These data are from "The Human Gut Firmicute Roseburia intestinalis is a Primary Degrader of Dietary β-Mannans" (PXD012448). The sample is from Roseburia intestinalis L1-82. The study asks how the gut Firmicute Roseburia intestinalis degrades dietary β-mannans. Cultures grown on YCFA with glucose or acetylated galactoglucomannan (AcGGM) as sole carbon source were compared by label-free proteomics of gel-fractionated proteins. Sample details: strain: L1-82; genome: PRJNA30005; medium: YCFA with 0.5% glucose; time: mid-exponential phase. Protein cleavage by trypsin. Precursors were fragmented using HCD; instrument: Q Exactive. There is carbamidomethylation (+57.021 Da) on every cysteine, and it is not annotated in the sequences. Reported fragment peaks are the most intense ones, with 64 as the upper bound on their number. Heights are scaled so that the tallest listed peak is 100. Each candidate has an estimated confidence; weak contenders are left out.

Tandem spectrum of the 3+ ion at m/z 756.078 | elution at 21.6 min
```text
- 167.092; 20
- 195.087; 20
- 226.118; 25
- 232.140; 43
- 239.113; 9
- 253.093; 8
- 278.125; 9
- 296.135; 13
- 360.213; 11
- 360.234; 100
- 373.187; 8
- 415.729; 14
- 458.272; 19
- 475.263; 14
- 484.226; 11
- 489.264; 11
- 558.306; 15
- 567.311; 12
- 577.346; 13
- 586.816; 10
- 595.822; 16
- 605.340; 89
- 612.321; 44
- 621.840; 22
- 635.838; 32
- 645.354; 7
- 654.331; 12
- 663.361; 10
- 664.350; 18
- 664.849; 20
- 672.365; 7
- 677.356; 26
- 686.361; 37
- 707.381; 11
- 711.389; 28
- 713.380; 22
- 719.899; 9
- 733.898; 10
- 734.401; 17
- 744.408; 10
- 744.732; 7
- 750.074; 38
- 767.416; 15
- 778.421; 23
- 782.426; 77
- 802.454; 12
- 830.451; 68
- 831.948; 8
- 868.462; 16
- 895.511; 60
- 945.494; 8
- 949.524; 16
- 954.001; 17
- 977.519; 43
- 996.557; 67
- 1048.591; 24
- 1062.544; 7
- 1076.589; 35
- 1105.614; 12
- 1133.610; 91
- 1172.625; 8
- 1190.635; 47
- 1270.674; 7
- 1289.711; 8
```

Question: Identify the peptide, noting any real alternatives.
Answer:
1) RSTIFPQFVGHTIAVHDGRK	99%

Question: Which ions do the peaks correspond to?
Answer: 167.092: GH-CO internal, 195.087: GH internal, 226.118: PQ internal, 239.113: HT internal, 253.093: HD internal, 278.125: GHT-H2O internal, 296.135: GHT internal, 360.234: y3, 373.187: FPQ internal, 415.729: b7++, 458.272: b4, 475.263: y4, 489.264: b8++, 558.306: b10-H2O++, 567.311: b10++, 577.346: a5, 586.816: y11-H2O++, 595.822: y11++, 605.340: b5, 612.321: y5, 635.838: b11++, 645.354: y12++, 677.356: b12-H2O++, 686.361: b12++, 711.389: y6, 733.898: b13-H2O++, 734.401: b13-H2O++ isotope, 750.074: p-H2O+++, 778.421: b14++, 782.426: y7, 802.454: a7, 830.451: b7, 895.511: y8, 945.494: b17-NH3++, 949.524: a8, 954.001: b17++, 977.519: b8, 996.557: y9, 1048.591: a9, 1076.589: b9, 1105.614: a10, 1133.610: b10, 1172.625: y11-H2O, 1190.635: y11, 1270.674: b11, 1289.711: y12